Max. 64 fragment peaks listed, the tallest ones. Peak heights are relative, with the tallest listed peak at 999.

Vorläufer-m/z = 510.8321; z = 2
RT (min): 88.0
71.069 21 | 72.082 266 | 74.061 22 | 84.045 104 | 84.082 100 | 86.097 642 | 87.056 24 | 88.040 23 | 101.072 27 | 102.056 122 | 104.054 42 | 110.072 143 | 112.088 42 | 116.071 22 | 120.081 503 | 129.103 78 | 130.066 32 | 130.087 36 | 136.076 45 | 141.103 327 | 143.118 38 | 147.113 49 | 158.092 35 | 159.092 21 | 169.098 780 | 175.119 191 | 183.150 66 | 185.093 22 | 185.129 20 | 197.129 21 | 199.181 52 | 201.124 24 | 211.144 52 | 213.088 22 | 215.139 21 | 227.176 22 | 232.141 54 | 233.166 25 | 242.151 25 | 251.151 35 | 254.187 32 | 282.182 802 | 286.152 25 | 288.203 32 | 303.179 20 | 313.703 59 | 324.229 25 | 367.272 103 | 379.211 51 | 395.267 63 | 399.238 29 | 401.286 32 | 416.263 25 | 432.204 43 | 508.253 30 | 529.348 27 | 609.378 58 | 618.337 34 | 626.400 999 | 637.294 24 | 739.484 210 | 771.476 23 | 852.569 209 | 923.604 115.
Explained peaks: 175.119 -> y1, 303.179 -> y2, 416.263 -> y3, 529.348 -> y4, 626.400 -> y5, 313.703 -> y5++, 739.484 -> y6, 852.569 -> y7, 923.604 -> y8, 169.098 -> b2, 282.182 -> b3, 395.267 -> b4, 158.092 -> y1-NH3, 286.152 -> y2-NH3, 399.238 -> y3-NH3, 609.378 -> y5-NH3, 141.103 -> a2, 254.187 -> a3, 367.272 -> a4, 183.150 -> int LP-CO, 185.129 -> int AL, 199.181 -> int LL-CO, 211.144 -> int LP, 227.176 -> int LL, 242.151 -> int LQ, 324.229 -> int LLP, 84.045 -> imm(Q-NH3), 86.097 -> imm(L/I), 101.072 -> imm(Q), 112.088 -> imm(R-NH3)
Top candidate: PALLPLLQR (very strong, 99%)
Elemental formula: C48H85N13O11
Calculated mass: 1019.6492 Da
Cleavages seen: 8 of 8
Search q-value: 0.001
Measured neutral mass: 1019.650 Da
Order taken from the database: none

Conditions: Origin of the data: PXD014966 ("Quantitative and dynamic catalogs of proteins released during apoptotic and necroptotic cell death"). The sample analysed here came from Homo sapiens. Urea denaturation and sonication, DTT reduction, iodoacetamide alkylation, LysC/trypsin overnight digestion, C18 StageTip cleanup; label-free LC-MS/MS on Orbitrap instruments. The proteins had been digested by trypsin. Frag. method: HCD.